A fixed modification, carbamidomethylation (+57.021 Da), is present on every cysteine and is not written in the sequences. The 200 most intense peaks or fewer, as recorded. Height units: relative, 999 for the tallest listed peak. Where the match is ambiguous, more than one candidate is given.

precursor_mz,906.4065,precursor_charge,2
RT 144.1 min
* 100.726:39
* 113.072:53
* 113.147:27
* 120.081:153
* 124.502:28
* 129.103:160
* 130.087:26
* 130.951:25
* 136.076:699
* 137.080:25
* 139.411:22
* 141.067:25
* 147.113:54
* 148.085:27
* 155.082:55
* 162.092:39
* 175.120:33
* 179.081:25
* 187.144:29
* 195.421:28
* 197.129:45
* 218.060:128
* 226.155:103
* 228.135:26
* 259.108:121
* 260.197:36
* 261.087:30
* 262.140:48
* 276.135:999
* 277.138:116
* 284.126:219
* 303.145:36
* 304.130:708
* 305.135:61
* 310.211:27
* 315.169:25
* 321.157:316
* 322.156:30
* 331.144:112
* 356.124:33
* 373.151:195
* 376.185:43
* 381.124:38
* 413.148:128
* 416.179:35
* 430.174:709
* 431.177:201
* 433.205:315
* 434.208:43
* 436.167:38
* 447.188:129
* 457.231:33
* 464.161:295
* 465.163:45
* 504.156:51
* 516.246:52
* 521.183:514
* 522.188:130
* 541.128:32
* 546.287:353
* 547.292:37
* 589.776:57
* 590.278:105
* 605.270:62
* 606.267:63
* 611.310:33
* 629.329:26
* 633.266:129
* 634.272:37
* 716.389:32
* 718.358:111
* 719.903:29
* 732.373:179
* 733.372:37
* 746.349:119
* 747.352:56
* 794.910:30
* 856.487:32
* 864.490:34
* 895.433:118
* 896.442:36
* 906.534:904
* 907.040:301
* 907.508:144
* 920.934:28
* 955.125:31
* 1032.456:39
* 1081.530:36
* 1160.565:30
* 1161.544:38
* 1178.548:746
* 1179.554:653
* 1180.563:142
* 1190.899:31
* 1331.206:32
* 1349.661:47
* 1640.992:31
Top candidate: [+26.0157]-NYCGLPGEYWLGNDK
Reliability: fairly confident
Modifications: an acetaldehyde adduct on the N-terminus; Calculated monoisotopic mass: 1810.7985 Da; Precursor mass error: -0.0 ppm; Matched intensity: 62%; Protein's organism: Homo sapiens; Observed mass: 1810.798 Da; Order taken from the database: P6-E8
Ion assignments:
- a2, 276.135
- y10, 1178.548
- b2, 304.130
- immonium Y, 136.076
- y10 isotope, 1179.554
- b4, 521.183
- y5, 546.287
- y4, 433.205
- b3, 464.161
- int. PGE, 284.126
- y6, 732.373
- y1-H2O, 129.103
- y10 2nd isotope, 1180.563
- b4 isotope, 522.188
- int. PGEY, 447.188
- int. PGEYW, 633.266
- int. CG, 218.060
- int. PGEYWL, 746.349
- y7, 895.433
- a2 isotope, 277.138
- int. CGL, 331.144
- b2 isotope, 305.135
- y10++, 589.776
- int. PGEYWL isotope, 747.352
- int. PG, 155.082
- y1, 147.113
- a1, 113.072
- b4-NH3, 504.156
- y2, 262.140
- b3 isotope, 465.163
- y4 isotope, 434.208
- y3, 376.185
- a3, 436.167
- int. YCG, 381.124
- y6 isotope, 733.372
- int. PGEYW isotope, 634.272
- y5 isotope, 547.292
- y7 isotope, 896.442
- y4-NH3, 416.179
- y1-NH3, 130.087
- b1, 141.067
- immonium Y isotope, 137.080

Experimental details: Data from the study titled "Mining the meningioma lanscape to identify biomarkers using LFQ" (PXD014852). Organism(s): Homo sapiens. Experimental condition: material: brain tumor tissue; clinical group: meningioma. The peptides result from digestion with trypsin. Instrument: Q Exactive (fragmentation by HCD).